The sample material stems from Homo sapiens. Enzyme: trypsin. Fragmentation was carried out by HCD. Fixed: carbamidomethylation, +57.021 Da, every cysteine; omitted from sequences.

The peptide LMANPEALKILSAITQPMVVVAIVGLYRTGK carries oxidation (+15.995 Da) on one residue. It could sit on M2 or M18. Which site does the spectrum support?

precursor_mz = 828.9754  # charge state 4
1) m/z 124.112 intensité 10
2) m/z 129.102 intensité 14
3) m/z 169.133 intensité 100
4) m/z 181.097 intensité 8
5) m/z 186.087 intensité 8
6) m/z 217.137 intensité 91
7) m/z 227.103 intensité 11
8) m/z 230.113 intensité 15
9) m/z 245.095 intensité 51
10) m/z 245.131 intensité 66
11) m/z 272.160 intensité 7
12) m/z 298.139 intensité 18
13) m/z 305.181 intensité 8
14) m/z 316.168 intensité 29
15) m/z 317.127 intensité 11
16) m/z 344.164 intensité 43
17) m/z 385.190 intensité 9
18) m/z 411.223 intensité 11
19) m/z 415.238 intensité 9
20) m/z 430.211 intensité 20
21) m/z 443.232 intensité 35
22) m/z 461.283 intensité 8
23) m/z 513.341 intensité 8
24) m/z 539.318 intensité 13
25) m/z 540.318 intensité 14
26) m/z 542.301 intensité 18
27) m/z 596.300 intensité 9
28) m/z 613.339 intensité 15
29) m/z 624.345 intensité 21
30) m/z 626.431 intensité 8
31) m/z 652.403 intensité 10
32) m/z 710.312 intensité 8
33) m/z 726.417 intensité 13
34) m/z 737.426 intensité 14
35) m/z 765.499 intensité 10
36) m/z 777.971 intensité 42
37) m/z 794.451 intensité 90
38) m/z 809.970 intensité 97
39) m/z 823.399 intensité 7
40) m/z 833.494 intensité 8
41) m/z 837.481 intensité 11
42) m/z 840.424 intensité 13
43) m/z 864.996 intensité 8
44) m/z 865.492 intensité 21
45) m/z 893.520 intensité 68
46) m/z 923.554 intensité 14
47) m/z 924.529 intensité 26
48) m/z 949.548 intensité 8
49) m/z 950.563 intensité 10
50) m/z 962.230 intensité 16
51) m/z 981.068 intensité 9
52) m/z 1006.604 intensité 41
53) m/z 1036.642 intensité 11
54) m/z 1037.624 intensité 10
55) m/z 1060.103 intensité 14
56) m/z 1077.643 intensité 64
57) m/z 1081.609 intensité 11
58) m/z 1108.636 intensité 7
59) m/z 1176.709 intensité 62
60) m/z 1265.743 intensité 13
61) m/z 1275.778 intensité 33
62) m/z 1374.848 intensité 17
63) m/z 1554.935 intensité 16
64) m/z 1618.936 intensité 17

M18 is the site: LMANPEALKILSAITQPM[Oxidation]VVVAIVGLYRTGK. The site that agrees with b(2) at 245.131, b(3) at 316.168 and y(15)(2+) at 809.970 is M18 and not M2.

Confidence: 0.99
Fragment annotation: 129.102 y(1)-H2O, 186.087 internal AN, 217.137 a(2), 227.103 internal PE, 230.113 internal TQ, 245.095 internal PM[Oxidation], 245.131 b(2), 272.160 internal LSA, 298.139 internal PEA, 305.181 y(3), 316.168 b(3), 317.127 internal MAN, 344.164 internal PM[Oxidation]V, 411.223 internal PEAL, 430.211 b(4), 443.232 internal PM[Oxidation]VV, 461.283 y(4), 539.318 y(10)(2+), 540.318 y(15)(3+), 542.301 internal PM[Oxidation]VVV, 613.339 internal PM[Oxidation]VVVA, 624.345 y(5), 652.403 internal PEALKI, 710.312 b(7)-NH3, 737.426 y(6), 777.971 y(15)-CH4SO(2+), 794.451 y(7), 809.970 y(15)(2+), 823.399 b(8)-NH3, 840.424 b(8), 864.996 y(16)-H2O(2+), 865.492 y(16)-NH3(2+), 893.520 y(8), 924.529 y(17)(2+), 981.068 y(18)(2+), 1006.604 y(9), 1060.103 y(20)(2+), 1077.643 y(10), 1081.609 b(10), 1176.709 y(11), 1275.778 y(12), 1374.848 y(13), 1554.935 y(15)-CH4SO, 1618.936 y(15)